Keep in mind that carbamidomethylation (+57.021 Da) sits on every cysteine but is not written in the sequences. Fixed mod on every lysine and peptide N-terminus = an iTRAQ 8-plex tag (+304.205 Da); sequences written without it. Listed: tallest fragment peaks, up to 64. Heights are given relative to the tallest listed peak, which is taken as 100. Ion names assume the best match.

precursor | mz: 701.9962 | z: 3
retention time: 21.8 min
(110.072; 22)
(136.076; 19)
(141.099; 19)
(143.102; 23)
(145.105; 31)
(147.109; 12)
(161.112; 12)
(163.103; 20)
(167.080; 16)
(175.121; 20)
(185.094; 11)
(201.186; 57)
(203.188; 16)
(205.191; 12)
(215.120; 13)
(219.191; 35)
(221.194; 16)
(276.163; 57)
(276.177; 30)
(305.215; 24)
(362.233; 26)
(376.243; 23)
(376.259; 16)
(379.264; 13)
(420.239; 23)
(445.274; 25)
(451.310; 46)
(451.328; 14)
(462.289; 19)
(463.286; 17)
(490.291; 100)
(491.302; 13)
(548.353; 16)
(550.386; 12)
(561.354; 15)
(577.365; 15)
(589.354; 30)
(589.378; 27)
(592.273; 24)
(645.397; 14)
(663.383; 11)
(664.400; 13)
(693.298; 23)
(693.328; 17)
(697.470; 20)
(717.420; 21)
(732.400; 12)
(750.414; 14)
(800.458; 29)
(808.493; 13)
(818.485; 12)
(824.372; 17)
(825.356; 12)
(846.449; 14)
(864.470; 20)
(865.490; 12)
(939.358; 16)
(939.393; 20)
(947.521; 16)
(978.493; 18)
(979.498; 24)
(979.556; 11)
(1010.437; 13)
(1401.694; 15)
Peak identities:
175.121  y1
276.163  y2
305.215  tag ion
362.233  b1
490.291  b2
589.354  b3
592.273  y5
693.328  y6
717.420  b4
800.458  b5-H2O
818.485  b5
824.372  y7
939.393  y8
947.521  b6
1010.437  y9
Peptide call: GQVQTEFADMTSNDTR (high, 99%)
Formula: C79[13C]7H138N25[15N]O33S
Calculated monoisotopic mass: 2102.9846 Da
Mass error: -8.4 ppm
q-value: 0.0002
Order not fixed by the main ion series: S12-D14

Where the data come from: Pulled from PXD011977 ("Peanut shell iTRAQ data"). Source organism: Arachis hypogaea. Sample conditions: run type: fraction series; material: shell; extract: high-pH reversed-phase peptide fraction; itraq channels: mixed treatment conditions. The protease used was trypsin. Instrument used: TripleTOF 5600.